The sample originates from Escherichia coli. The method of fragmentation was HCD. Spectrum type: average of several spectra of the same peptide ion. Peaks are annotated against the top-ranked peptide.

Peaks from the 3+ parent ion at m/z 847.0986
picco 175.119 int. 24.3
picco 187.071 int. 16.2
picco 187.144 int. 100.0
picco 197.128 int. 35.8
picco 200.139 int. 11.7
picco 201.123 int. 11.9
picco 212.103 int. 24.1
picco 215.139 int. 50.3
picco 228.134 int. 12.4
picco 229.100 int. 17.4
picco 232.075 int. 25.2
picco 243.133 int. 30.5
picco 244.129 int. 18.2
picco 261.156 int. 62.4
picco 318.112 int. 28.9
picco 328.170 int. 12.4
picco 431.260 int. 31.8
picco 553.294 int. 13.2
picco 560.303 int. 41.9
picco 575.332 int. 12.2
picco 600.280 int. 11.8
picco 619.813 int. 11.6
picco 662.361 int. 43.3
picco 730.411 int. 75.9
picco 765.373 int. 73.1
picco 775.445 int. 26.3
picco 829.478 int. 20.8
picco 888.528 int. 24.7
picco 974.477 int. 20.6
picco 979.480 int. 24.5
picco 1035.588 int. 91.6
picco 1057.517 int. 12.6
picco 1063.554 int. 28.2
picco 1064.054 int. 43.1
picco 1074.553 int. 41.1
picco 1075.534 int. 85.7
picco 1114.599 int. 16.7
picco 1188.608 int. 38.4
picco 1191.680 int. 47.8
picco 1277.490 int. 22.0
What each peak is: [(215.139, "a(2)"), (243.133, "b(2)"), (244.129, "y(2)-NH3"), (261.156, "y(2)"), (431.260, "y(4)"), (553.294, "b(5)-H2O"), (560.303, "y(5)"), (730.411, "y(7)"), (974.477, "y(9)"), (1057.517, "b(9)-H2O"), (1075.534, "b(9)"), (1188.608, "y(11)")]
Potential peptides:
  ELAKEFLEN(+0.98)YLLTDEGLEAVNK - high, 90%
From protein: Maltose/maltodextrin-binding periplasmic protein (malE, P0AEX9)
Residues: 300-321
Organism: Escherichia coli
Residues whose order the peaks leave open: E1-L2, A3-N9, Y10-L11, L12-T13, D14-E15, G16-L17, A19-V20, N21-K22